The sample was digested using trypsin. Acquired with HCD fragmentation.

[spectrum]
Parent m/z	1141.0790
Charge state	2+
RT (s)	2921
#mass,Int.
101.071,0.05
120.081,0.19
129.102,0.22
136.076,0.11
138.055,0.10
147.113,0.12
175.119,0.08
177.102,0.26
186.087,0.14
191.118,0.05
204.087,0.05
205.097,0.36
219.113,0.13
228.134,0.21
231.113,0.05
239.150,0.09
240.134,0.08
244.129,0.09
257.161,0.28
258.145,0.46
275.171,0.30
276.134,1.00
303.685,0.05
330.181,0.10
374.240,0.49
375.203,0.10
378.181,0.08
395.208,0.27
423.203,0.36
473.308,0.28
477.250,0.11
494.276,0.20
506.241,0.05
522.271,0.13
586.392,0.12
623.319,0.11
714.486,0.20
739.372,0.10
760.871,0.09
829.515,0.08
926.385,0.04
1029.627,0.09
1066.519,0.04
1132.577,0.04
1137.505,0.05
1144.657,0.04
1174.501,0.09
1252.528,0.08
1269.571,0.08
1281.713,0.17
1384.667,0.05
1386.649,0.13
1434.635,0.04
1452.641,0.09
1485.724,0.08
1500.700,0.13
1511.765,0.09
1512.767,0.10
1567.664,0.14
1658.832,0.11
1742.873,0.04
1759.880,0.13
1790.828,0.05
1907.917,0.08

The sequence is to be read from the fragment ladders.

With m/z 1141.0790 and charge 2+, the precursor has a neutral mass of 2280.143 Da.

Here is the y series, read from the C-terminus and starting from water plus a proton (19.018):
y1 147.113: +128.095 = K
y2 275.171: +128.058 = Q
y3 374.240: +99.069 = V
y4 473.308: +99.068 = V
y5 586.392: +113.084 = L/I
y6 714.486: +128.094 = K
y7 829.515: +115.029 = D
y9 1029.627: +200.112 = a gap consistent with L/I + S, or T + V
y10 1144.657: +115.030 = D
y11 1281.713: +137.056 = H
y13 1511.765: +230.052 = a mass that would fit D + D
y14 1658.832: +147.067 = F
y15 1759.880: +101.048 = T
MH+ exceeds the last y ion by 521.27, corresponding to an unread stretch

Take a proton (1.007) as the start and read the b series from the N-terminus:
b2 205.097: +204.090 = a gap consistent with F + G
b3 276.134: +71.037 = A
b4 423.203: +147.069 = F
b5 522.271: +99.068 = V
b6 623.319: +101.048 = T
b(n) 1137.505: +514.186 = an unread stretch
b(n) 1252.528: +115.023 = D
b(n) 1452.641: +200.113 = a gap consistent with L/I + S, or T + V
b(n) 1567.664: +115.023 = D
b(n) 1907.917: +340.253 = an unread stretch
End of the b ladder to MH+ - H2O: 355.22 = an unread stretch

What the steps support is [gap 204.090]AFVTF[gap 230.052]HD[gap 200.113]DKLVVQK; they leave the rest open. Leu and Ile weigh the same, so both are written L.

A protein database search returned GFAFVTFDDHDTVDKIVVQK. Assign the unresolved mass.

204.090 Da is GF, whose residues add up to 204.090.
230.052 Da is DD, whose residues add up to 230.054.
200.113 Da is TV, whose residues add up to 200.116.
Its calculated mass is 2280.143 Da, and the precursor gives 2280.143.

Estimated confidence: confident
Peaks accounted for: 147.113 y(1); 275.171 y(2); 374.240 y(3); 473.308 y(4); 586.392 y(5); 714.486 y(6); 829.515 y(7); 1029.627 y(9); 1144.657 y(10); 1281.713 y(11); 1511.765 y(13); 1658.832 y(14); 1759.880 y(15); 205.097 b(2); 276.134 b(3); 423.203 b(4); 522.271 b(5); 623.319 b(6); 1137.505 b(10); 1252.528 b(11); 1452.641 b(13); 1567.664 b(14); 1907.917 b(17); 129.102 y(1)-18; 257.161 y(2)-18; 258.145 y(2)-17; 1742.873 y(15)-17; 1434.635 b(13)-18; 1790.828 b(16)-18; 177.102 a(2); 395.208 a(4); 494.276 a(5); 191.118 int. FA-28; 219.113 int. FA; 228.134 int. VQ; 244.129 int. DK; 101.071 imm. Q; 120.081 imm. F; 1512.767 y(13) isotope